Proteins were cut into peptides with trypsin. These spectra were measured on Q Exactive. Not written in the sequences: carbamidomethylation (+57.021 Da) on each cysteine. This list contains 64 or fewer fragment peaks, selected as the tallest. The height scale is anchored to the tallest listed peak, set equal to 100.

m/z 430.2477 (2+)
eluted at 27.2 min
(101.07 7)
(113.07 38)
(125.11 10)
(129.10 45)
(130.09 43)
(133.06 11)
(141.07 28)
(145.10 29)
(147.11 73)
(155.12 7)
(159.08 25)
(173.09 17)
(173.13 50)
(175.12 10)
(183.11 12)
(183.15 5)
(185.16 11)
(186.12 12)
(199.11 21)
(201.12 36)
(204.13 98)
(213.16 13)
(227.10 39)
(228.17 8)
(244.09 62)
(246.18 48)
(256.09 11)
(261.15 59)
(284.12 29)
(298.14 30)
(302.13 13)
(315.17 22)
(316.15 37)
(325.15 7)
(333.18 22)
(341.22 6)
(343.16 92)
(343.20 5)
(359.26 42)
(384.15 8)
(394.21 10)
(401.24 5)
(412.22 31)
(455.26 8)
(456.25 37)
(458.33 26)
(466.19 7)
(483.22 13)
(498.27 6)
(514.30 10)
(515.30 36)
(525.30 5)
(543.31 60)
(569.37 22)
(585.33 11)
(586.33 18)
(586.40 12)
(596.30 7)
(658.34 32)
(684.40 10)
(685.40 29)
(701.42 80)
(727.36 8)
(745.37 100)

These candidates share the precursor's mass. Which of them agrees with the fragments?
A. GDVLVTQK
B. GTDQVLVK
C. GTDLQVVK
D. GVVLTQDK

Final answer: B, GTDQVLVK. How many b and y ions match? 2 for A, 7 for B, 5 for C and 1 for D.

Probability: 0.99
Peaks accounted for: {"y1": 147.11, "y2": 246.18, "y3": 359.26, "y4": 458.33, "y5": 586.40, "y6": 701.42, "b2": 159.08, "y1-H2O": 129.10, "y1-NH3": 130.09, "y2-H2O": 228.17, "y5-NH3": 569.37, "b2-H2O": 141.07, "b3-H2O": 256.09, "b4-H2O": 384.15, "b5-H2O": 483.22, "b6-H2O": 596.30, "QVL internal": 341.22, "DQV internal": 343.16, "DQVL internal": 456.25, "imm. Q": 101.07}
Apparently also in the isolation window: LSDIPEGK (2+), giving b2 201.12, y2 204.13, b3 316.15, y3 333.18, y5 543.31, y6 658.34, y7 745.37